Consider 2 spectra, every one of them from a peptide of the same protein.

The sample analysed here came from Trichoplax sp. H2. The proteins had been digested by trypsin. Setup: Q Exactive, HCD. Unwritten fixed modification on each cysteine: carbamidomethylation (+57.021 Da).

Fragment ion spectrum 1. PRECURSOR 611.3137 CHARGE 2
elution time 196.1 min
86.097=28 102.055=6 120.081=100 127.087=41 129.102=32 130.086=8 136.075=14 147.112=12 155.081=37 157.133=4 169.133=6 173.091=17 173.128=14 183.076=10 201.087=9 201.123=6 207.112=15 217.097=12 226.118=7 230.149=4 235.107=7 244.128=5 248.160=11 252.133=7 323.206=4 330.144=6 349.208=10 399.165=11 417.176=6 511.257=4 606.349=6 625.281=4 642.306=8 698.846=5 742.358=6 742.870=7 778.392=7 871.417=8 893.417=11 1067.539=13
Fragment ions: 147.112 [y1], 625.281 [y5], 871.417 [y7], 1067.539 [y9], 155.081 [b2], 252.133 [b3], 129.102 [y1-H2O], 130.086 [y1-NH3], 127.087 [a2], 207.112 [internal-FS-CO], 217.097 [internal-FS-H2O], 235.107 [internal-FS], 102.055 [Imm-E], 120.081 [Imm-F]
Assignment: GPPVFVFSDEK (very strong)
Apparently also in the isolation window: EAFSLFDKDGDGSITTK (3+, m/z 610.96): 201.087 [b2], 248.160 [y2], 349.208 [y3], 606.349 [y6], 778.392 [y8], 893.417 [y9]

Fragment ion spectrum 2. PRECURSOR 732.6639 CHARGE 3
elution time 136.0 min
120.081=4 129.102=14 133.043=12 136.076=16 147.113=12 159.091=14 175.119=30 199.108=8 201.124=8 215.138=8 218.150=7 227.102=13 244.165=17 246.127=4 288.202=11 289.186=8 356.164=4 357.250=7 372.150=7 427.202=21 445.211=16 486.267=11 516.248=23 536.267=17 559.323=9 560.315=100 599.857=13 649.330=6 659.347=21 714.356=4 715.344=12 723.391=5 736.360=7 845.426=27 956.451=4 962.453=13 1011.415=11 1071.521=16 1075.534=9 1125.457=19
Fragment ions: 175.119 [y1], 288.202 [y2], 659.347 [y5], 845.426 [y6], 1071.521 [y8], 536.267 [y8++], 486.267 [b4], 649.330 [b5], 736.360 [b6], 1011.415 [b8], 1125.457 [b9], 956.451 [y7-H2O], 372.150 [internal-NQE], 133.043 [Imm-C(cam)], 136.076 [Imm-Y], 159.091 [Imm-W]
Assignment: TRVEYSCDNPEWNQELR (very strong)

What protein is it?
C2 domain-containing protein (TRIADDRAFT_58489, B3S2U9, Trichoplax adhaerens).